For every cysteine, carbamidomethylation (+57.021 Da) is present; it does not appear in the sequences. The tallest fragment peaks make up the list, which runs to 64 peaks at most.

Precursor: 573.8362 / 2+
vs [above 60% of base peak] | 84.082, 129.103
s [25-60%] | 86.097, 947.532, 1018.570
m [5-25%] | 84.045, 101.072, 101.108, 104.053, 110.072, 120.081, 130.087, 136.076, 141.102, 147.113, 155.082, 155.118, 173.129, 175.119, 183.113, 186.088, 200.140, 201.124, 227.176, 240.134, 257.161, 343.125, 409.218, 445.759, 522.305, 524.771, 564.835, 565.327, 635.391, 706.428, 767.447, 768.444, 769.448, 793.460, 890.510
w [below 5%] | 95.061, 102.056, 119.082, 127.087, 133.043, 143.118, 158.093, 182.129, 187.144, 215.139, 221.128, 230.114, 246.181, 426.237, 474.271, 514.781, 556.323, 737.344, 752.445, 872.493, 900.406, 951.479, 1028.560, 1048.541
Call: KAGPSALIFSR
P(correct): 99%
Alternatives: none
Mods: none; Elemental formula: C52H87N15O14; Calculated monoisotopic mass: 1145.6557 Da; Error: +1.9 ppm; Cleavages seen: 9 of 10; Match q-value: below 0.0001; Species: Photorhabdus laumondii; Stretches of unproven order: F9-S10
Explained peaks:
| m/z | ion |
|---|---|
| 84.08 | imm(K-17) |
| 86.10 | imm(L/I) |
| 101.11 | a1 |
| 120.08 | imm(F) |
| 127.09 | GP-28 internal |
| 155.08 | GP internal |
| 158.09 | y1-17 |
| 175.12 | y1 |
| 182.13 | b2-18 |
| 183.11 | b2-17 |
| 200.14 | b2 |
| 221.13 | b5^2 |
| 227.18 | LI internal |
| 240.13 | b3-17 |
| 257.16 | b3 |
| 409.22 | y3 |
| 445.76 | y8^2 |
| 474.27 | y9^2 |
| 522.31 | y4 |
| 564.84 | prec-18^2 |
| 565.33 | prec-17^2 |
| 635.39 | y5 |
| 706.43 | y6 |
| 793.46 | y7 |
| 872.49 | y8-18 |
| 890.51 | y8 |
| 947.53 | y9 |
| 1018.57 | y10 |

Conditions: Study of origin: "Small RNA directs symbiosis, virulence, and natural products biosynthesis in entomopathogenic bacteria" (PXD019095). Biological source: Photorhabdus laumondii. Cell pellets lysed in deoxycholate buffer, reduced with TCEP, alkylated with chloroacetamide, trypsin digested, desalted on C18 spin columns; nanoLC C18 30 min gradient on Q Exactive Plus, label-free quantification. The proteins were cleaved with trypsin.